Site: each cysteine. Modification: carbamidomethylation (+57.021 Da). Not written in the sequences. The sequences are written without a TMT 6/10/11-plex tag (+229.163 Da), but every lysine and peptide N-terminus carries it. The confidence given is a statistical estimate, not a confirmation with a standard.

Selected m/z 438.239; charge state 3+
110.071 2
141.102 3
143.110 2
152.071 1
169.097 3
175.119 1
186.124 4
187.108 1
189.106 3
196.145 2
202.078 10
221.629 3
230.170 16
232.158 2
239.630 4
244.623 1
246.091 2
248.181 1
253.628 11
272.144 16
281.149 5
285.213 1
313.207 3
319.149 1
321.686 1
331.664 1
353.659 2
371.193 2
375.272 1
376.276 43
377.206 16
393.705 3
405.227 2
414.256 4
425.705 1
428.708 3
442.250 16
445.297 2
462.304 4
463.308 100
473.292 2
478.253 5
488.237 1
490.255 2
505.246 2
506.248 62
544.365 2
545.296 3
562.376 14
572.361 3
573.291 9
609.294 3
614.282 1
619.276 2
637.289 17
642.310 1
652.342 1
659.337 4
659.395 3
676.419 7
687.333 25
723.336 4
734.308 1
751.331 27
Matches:
1. M(+15.99)EMNVSK (99%)
Molecular formula: C49[13C]8H99N11[15N]2O17S2
Calculated mass: 1311.6932 Da
Bond coverage: 6 of 6
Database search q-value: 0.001
Measured neutral mass: 1311.695 Da
Residues the ladder does not order: none
Peak labels:
* 169.10 = int VS-H2O
* 187.11 = int VS
* 230.17 = intact tag
* 232.16 = y2 2+
* 246.09 = int MN
* 376.28 = y1
* 377.21 = b1
* 442.25 = b2-CH4SO
* 445.30 = y2-H2O
* 463.31 = y2
* 478.25 = a2
* 488.24 = b2-H2O
* 506.25 = b2
* 544.37 = y3-H2O
* 562.38 = y3
* 573.29 = b3-CH4SO
* 609.29 = a3
* 619.28 = b3-H2O
* 637.29 = b3
* 659.40 = y4-NH3
* 676.42 = y4
* 687.33 = b4-CH4SO
* 723.34 = a4
* 734.31 = b4-NH3
* 751.33 = b4

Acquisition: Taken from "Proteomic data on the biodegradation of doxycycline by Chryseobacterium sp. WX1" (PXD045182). The specimen is from Chryseobacterium sp. P567. Sample conditions: strain: WX1; material: cells; time: 24 h; medium: doxycycline degradation medium. enzyme=trypsin. Spectra were recorded on Orbitrap Exploris 480 using HCD fragmentation.